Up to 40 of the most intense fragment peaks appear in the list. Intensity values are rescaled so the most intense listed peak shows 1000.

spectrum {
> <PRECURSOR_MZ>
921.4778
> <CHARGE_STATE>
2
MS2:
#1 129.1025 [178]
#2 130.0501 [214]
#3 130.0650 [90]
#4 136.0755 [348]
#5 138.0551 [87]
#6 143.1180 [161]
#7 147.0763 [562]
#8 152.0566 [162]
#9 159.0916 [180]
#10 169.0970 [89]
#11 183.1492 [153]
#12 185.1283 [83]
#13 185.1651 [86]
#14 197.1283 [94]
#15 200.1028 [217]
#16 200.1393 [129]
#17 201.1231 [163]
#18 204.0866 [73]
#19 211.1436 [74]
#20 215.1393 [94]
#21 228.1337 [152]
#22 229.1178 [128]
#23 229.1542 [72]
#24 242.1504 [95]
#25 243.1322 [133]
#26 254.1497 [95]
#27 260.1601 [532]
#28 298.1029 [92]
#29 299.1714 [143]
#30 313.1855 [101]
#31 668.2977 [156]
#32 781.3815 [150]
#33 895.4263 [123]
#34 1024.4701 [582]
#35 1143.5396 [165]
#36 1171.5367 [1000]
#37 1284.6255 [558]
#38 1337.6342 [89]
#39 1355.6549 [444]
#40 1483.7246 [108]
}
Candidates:
1) DLSSHQLNEFLAQVLQ - strong, 90%
Modifications: none; Intensity explained: 74%; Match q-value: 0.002; Protein match: Leukotriene A-4 hydrolase (Lta4h, P24527); Observed mass: 1840.941 Da; Termini: one end was not made by the enzyme; Residues the ladder does not order: D1-L2, S3-Q6
What each peak is:
y1-NH3 130.0501
y1 147.0763
int(LA) 185.1283
int(AQ) 200.1028
int(LN-CO) 200.1393
a2 201.1231
int(LN) 228.1337
b2 229.1178
y2-H2O 242.1504
y2-NH3 243.1322
y2 260.1601
int(AQV) 299.1714
int(LAQ) 313.1855
b6 668.2977
b7 781.3815
b8 895.4263
b9 1024.4701
a10 1143.5396
b10 1171.5367
b11 1284.6255
b12-H2O 1337.6342
b12 1355.6549
b13 1483.7246

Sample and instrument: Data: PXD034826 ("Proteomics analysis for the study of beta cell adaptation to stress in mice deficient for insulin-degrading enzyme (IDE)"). The sample analysed here came from Mus musculus. For digestion, trypsin was used. Measurements were performed with timsTOF as the instrument. Multiply charged fragments may be listed at their singly charged m/z, since the data were charge-deconvoluted.